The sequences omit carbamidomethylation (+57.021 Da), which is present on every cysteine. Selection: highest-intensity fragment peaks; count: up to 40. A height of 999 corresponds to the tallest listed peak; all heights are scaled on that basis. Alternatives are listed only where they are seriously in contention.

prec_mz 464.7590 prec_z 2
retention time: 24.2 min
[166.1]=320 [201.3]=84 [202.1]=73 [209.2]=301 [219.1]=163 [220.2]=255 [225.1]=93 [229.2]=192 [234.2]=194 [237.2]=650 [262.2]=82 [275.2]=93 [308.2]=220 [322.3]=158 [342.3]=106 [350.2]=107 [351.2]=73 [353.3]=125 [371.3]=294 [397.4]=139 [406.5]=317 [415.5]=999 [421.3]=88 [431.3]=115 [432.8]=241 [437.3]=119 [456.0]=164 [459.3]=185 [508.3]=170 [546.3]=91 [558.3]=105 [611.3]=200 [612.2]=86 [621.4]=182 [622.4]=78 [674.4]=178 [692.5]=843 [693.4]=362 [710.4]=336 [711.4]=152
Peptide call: VHALHHSK
Confidence: 99%
Mods: none
Chemical formula: C41H65N15O10
Calculated mass: 927.5039 Da
Error: -0.5 ppm
Bonds covered: 6 of 7
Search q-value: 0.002
Termini: one end was not made by the enzyme
Order not shown by the fragments: S7-K8
Peaks accounted for:
* 234.2 = y2
* 371.3 = y3
* 508.3 = y4
* 621.4 = y5
* 692.5 = y6
* 415.5 = y7 2+
* 237.2 = b2
* 308.2 = b3
* 421.3 = b4
* 558.3 = b5
* 353.3 = y3-H2O
* 674.4 = y6-H2O
* 219.1 = b2-H2O
* 209.2 = a2
* 456.0 = parent-H2O 2+
* 622.4 = y5 isotope
* 693.4 = y6 isotope

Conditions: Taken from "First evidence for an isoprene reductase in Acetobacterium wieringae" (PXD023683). Recorded for this sample: organism: enrichment culture (Acetobacterium wieringae and Comamonas sp.); material: cells; medium: H2/bicarbonate minimal medium; treatment: isoprene; time: 10 days. Digestion: trypsin. The fragmentation method was HCD, and the measurements were made on Orbitrap Fusion Lumos. Expect fragment mass errors of up to 0.5 m/z.